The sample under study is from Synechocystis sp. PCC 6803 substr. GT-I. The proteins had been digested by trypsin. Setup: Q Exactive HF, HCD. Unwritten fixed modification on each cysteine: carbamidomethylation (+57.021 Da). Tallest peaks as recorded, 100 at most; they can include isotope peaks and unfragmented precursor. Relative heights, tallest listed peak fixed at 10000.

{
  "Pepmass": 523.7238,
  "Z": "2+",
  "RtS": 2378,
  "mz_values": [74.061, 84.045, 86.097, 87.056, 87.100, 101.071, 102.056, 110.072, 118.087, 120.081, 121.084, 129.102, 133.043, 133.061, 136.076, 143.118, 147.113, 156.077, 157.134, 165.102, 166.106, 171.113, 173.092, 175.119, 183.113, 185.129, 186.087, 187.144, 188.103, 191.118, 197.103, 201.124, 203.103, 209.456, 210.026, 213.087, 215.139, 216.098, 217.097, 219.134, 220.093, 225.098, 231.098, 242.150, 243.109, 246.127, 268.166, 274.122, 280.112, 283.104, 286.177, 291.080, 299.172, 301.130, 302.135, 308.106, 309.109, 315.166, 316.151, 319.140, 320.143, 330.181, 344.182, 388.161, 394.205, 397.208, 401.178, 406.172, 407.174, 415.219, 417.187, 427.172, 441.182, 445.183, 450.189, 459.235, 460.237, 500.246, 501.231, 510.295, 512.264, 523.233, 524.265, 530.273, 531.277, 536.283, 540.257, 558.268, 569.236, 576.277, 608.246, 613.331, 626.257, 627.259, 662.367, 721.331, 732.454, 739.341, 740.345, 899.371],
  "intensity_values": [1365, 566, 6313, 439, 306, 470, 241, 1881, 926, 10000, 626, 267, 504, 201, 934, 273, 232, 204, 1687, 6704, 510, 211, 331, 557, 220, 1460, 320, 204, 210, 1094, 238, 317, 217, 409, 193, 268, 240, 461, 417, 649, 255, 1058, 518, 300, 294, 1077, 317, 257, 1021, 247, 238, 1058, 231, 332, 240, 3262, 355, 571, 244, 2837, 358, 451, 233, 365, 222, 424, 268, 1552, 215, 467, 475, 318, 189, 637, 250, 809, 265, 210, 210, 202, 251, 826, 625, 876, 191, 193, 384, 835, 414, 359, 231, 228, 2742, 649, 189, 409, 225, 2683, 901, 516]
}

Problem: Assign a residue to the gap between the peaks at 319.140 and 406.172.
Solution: Observed 87.032, residue mass 87.032, matched to serine (S).

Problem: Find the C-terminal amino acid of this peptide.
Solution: That is tyrosine (Y).

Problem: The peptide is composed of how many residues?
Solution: 8 residues.

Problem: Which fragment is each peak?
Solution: {"319.140": "y2", "406.172": "y3", "569.236": "y4", "626.257": "y5", "739.341": "y6", "899.371": "y7", "450.189": "y7^2", "308.106": "b2", "301.130": "y2-18", "388.161": "y3-18", "608.246": "y5-18", "721.331": "y6-18", "441.182": "y7-18^2", "280.112": "a2", "143.118": "int. LG-28", "171.113": "int. LG", "197.103": "int. SH-28", "225.098": "int. SH", "246.127": "int. CL-28", "274.122": "int. CL", "445.183": "int. GYSH", "86.097": "imm L/I", "110.072": "imm H", "120.081": "imm F", "133.043": "imm C(cam)", "136.076": "imm Y", "87.100": "imm L/I iso1", "121.084": "imm F iso1", "309.109": "b2 iso1", "320.143": "y2 iso1", "407.174": "y3 iso1", "627.259": "y5 iso1", "740.345": "y6 iso1"}

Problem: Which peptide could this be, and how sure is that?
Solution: FCLGYSHY
Certainty: 99%
Next best: none found

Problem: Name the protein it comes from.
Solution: Sll0443 protein (sll0443, P74685), residues 462 to 469.

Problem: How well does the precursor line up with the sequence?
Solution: A theoretical m/z of 523.7237 puts the error at +0.3 ppm.

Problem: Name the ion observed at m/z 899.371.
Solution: The ion at m/z 899.371 is y7, corresponding to the last 7 residues (CLGYSHY), charge 1+.